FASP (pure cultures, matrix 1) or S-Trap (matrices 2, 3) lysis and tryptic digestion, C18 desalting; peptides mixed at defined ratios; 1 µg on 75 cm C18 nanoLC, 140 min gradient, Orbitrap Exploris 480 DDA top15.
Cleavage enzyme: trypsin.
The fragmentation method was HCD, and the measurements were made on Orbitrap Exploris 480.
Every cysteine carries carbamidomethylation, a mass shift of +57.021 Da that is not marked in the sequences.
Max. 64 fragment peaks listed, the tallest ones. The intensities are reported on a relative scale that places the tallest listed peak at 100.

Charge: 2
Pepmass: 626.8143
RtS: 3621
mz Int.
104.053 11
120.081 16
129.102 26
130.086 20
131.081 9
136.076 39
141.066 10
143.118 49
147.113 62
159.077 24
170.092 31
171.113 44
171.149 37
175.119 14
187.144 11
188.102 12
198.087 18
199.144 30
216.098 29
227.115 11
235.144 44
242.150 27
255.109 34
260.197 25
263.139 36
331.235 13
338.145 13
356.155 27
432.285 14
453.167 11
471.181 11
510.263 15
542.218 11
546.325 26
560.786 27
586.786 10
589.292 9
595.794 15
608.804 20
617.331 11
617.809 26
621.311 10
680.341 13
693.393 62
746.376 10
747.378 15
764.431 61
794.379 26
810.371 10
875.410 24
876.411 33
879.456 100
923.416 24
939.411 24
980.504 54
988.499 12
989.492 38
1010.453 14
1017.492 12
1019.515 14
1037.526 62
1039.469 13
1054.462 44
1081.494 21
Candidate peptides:
* GGTGTDAFNTAIK (0.99)
Molecular formula: C53H85N15O20; Calculated mass: 1251.6095 Da; Backbone bonds with an ion: 10 of 12
Annotation:
* 120.081 = immonium F
* 129.102 = y1-H2O
* 130.086 = y1-NH3
* 131.081 = int GT-CO
* 141.066 = int GT-H2O
* 147.113 = y1
* 159.077 = int GT
* 188.102 = a3
* 198.087 = b3-H2O
* 216.098 = b3
* 255.109 = b4-H2O
* 260.197 = y2
* 331.235 = y3
* 356.155 = b5-H2O
* 432.285 = y4
* 471.181 = b6-H2O
* 510.263 = y10-H2O²⁺
* 542.218 = b7-H2O
* 546.325 = y5
* 560.786 = y11-H2O²⁺
* 589.292 = y12-H2O²⁺
* 617.809 = p-H2O²⁺
* 693.393 = y6
* 764.431 = y7
* 879.456 = y8
* 980.504 = y9
* 1019.515 = y10-H2O
* 1037.526 = y10